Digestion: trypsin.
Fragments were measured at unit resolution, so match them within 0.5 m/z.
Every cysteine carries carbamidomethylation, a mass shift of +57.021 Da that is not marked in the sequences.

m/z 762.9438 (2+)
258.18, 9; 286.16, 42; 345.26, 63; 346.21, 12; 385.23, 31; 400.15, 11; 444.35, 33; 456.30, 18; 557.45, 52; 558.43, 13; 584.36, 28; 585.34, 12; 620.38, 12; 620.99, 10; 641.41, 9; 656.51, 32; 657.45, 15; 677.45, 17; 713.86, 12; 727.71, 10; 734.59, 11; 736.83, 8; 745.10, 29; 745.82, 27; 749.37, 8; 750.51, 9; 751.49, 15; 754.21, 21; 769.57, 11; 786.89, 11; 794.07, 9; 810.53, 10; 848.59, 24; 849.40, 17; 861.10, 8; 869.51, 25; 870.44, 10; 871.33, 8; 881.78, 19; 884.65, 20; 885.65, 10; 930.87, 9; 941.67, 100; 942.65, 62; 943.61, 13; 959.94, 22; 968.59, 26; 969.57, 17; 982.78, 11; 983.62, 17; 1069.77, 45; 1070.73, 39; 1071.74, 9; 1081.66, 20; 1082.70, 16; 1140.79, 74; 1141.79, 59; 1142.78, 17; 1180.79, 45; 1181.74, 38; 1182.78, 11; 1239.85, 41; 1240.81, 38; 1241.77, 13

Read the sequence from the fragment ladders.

Given a precursor m/z of 762.9438 and a charge of 2+, the neutral mass equals 1523.873 Da.

Take water plus a proton (19.018) as the start and read the y series from the C-terminus:
y? 345.26: +326.24 = possibly Y + Y
y? 444.35: +99.09 = V
y? 557.45: +113.10 = L/I
y? 656.51: +99.06 = V
y? 769.57: +113.06 = L/I
y? 884.65: +115.08 = D
y? 941.67: +57.02 = G
y? 1069.77: +128.10 = K/Q
y? 1140.79: +71.02 = A
y? 1239.85: +99.06 = V
MH+ minus the last y ion: 285.03 = a gap that could be E + R, or V + W

b ladder, read from the N-terminal end, beginning with a proton (1.007):
b2 286.16: +285.15 = a gap that could be E + R, or V + W
b3 385.23: +99.07 = V
b4 456.30: +71.07 = A
b5 584.36: +128.06 = K/Q
b6 641.41: +57.05 = G
b8 869.51: +228.10 = a gap that could be D + L/I, or E + V, or M + P, or N + N
b9 968.59: +99.08 = V
b10 1081.66: +113.07 = L/I
b11 1180.79: +99.13 = V
Gap from the last b ion to MH+ - H2O: 326.08 = possibly Y + Y

What the steps support is <gap 285.15>VA(K/Q)GDLVLV<gap 326.24>; they leave the rest open. Mass does not tell L from I, so L stands for either.

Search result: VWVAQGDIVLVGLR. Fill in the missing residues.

The gap of 285.15 is VW, calculated 285.148.
The gap of 326.24 is GLR, calculated 326.207.
The peptide's calculated mass is 1523.882 Da.

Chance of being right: 0.99
Peak annotations: 258.18: a2 | 286.16: b2 | 345.26: y3 | 385.23: b3 | 444.35: y4 | 456.30: b4 | 557.45: y5 | 558.43: y5 M+1 | 584.36: b5 | 585.34: b5 M+1 | 641.41: b6 | 656.51: y6 | 657.45: y6 M+1 | 754.21: p-H2O(2+) | 769.57: y7 | 869.51: b8 | 870.44: b8 M+1 | 884.65: y8 | 885.65: y8 M+1 | 941.67: y9 | 942.65: y9 M+1 | 968.59: b9 | 969.57: b9 M+1 | 1069.77: y10 | 1070.73: y10 M+1 | 1081.66: b10 | 1082.70: b10 M+1 | 1140.79: y11 | 1141.79: y11 M+1 | 1180.79: b11 | 1181.74: b11 M+1 | 1239.85: y12 | 1240.81: y12 M+1